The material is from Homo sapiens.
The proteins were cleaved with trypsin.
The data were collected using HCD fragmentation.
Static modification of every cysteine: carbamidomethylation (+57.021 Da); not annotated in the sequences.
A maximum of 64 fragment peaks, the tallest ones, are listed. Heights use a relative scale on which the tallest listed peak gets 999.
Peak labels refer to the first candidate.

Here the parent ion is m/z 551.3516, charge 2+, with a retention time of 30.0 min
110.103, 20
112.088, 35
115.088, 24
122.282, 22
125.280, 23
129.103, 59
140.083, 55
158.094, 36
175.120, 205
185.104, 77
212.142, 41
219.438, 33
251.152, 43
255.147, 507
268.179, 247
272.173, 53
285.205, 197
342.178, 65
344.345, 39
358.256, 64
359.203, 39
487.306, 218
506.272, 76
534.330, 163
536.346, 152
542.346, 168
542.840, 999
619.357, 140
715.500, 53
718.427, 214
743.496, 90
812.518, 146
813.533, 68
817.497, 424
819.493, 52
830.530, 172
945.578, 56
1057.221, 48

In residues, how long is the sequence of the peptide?
9 residues in total.

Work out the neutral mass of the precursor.
1100.689 Da [(m/z − 1.00728) × 2].

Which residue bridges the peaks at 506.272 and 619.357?
The spacing comes out at 113.085. That corresponds to leucine or isoleucine (L/I), residue mass 113.084.

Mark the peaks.
112.088 R-NH3 immonium; 158.094 y1-NH3; 175.120 y1; 255.147 y2-NH3; 268.179 b2-NH3; 272.173 y2; 285.205 b2; 342.178 y3-NH3; 359.203 y3; 487.306 y8++; 506.272 y4; 542.346 precursor-H2O++; 542.840 precursor-NH3++; 619.357 y5; 715.500 a6; 718.427 y6; 743.496 b6; 812.518 b7-H2O; 817.497 y7; 830.530 b7

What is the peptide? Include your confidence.
KRVVLFSPR
Estimated probability: 99%

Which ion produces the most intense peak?
Identity of m/z 542.840: precursor-NH3++ - the whole peptide after loss of ammonia.

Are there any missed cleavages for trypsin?
2: after K1 and R2.

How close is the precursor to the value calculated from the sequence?
The expected m/z is 551.3482, making the error +6.2 ppm.

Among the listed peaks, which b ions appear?
b2, b6 and b7.